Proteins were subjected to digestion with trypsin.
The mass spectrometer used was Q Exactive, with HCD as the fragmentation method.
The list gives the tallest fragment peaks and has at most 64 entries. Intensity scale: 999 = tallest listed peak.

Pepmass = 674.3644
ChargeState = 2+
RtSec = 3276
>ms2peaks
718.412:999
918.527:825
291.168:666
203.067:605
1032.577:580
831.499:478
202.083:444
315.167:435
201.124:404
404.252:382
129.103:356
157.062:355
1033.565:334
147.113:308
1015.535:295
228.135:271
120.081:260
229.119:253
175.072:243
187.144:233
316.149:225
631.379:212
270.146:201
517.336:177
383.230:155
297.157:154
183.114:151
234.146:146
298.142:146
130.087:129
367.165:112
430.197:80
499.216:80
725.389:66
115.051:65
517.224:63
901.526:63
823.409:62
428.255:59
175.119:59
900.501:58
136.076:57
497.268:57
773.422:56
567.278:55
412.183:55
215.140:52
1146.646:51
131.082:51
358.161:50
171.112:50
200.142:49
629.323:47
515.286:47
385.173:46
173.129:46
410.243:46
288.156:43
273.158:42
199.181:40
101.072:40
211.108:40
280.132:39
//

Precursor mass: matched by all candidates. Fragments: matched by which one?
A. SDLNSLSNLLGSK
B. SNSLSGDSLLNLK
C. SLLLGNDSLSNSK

A; SDLNSLSNLLGSK.

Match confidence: very high
Fragment ions: y_1 (147.113), y_2 (234.146), y_3 (291.168), y_4 (404.252), y_5 (517.336), y_6 (631.379), y_7 (718.412), y_8 (831.499), y_9 (918.527), y_10 (1032.577), b_2 (203.067), b_3 (316.149), b_4 (430.197), b_5 (517.224), y_1-18 (129.103), y_1-17 (130.087), y_3-18 (273.158), b_3-18 (298.142), b_4-18 (412.183), b_5-18 (499.216), a_2 (175.072), a_3 (288.156), int. LG (171.112), int. SL-28 (173.129), int. SL-18 (183.114), int. LN-28 (200.142), int. SL (201.124), int. NS (202.083), int. LN (228.135), int. DL (229.119), int. LNS-18 (297.157), int. LNS (315.167), int. LNSL (428.255)